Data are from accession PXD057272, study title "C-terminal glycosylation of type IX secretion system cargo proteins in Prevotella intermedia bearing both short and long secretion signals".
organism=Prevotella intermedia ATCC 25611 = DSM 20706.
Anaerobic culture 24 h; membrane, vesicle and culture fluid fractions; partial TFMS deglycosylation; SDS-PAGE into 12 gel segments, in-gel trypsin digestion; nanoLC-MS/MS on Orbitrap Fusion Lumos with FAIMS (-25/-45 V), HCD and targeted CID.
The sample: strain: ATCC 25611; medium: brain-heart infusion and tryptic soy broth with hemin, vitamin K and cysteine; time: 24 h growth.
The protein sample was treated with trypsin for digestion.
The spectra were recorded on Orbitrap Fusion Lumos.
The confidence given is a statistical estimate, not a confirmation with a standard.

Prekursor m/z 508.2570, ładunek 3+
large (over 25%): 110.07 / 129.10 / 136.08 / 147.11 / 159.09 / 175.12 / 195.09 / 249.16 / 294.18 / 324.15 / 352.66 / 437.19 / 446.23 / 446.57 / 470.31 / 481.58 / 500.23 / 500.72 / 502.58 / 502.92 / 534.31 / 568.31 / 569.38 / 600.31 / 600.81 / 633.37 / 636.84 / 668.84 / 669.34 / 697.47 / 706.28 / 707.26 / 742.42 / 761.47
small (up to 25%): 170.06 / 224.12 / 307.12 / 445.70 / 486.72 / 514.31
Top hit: WHEDGHKVIM[Oxidation]VR, 0.99
PTMs: oxidation on M10
Formula: C67H103N21O18S
Monoisotopic mass: 1521.7511 Da
Error: -1.2 ppm
Intensity explained: 59%
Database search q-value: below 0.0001
Neutral mass: 1521.749 Da
Peak annotations:
* 175.12 = y1
* 534.31 = y4
* 633.37 = y5
* 761.47 = y6
* 600.31 = y10^2
* 668.84 = y11^2
* 446.23 = y11^3
* 324.15 = b2
* 445.70 = b7^2
* 470.31 = y4-CH4SO
* 569.38 = y5-CH4SO
* 697.47 = y6-CH4SO
* 568.31 = y10-CH4SO^2
* 636.84 = y11-CH4SO^2
* 437.19 = b7-NH3^2
* 486.72 = b8-NH3^2
* 502.58 = p-NH3^3
* 110.07 = H immonium
* 159.09 = W immonium
* 446.57 = y11^3 M+1
* 502.92 = p-NH3^3 M+1
* 600.81 = y10^2 M+1
* 669.34 = y11^2 M+1